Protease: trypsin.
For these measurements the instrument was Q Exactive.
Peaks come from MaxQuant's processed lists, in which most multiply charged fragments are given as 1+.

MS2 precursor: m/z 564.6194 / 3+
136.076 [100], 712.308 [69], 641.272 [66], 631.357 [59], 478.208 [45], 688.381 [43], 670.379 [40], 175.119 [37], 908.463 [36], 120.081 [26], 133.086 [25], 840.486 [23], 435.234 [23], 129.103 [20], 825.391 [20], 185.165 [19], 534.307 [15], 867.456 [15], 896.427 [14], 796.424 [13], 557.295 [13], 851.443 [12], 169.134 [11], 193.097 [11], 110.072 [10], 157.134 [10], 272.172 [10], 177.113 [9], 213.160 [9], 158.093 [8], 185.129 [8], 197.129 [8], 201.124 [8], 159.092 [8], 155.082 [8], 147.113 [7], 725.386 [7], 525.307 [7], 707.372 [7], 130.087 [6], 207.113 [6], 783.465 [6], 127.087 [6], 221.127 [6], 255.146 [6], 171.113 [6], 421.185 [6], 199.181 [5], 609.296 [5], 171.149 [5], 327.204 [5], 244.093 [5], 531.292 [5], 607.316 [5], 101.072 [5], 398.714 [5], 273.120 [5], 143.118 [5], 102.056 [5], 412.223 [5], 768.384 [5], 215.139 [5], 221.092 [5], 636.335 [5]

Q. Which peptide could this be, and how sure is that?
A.
1. IVNEPTAAAIAYGMDR [0.99]

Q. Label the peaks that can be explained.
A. 136.076 is imm Y, 712.308 is y6, 641.272 is y5, 478.208 is y4, 175.119 is y1, 825.391 is y7, 185.165 is a2, 867.456 is b9, 896.427 is y8, 796.424 is b8, 193.097 is internal YG-CO, 157.134 is internal AI-CO, 213.160 is b2, 158.093 is y1-NH3, 185.129 is internal AI, 725.386 is b7, 525.307 is internal PTAAAI, 707.372 is b7-H2O, 421.185 is y3, 327.204 is b3, 244.093 is internal NE, 273.120 is y2-NH3, 102.056 is imm E, 221.092 is internal YG, 636.335 is b6-H2O

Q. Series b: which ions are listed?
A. b2, b3, b7, b8 and b9.

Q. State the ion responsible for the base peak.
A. m/z 136.076 is assigned as imm Y, that is, the immonium ion of tyrosine.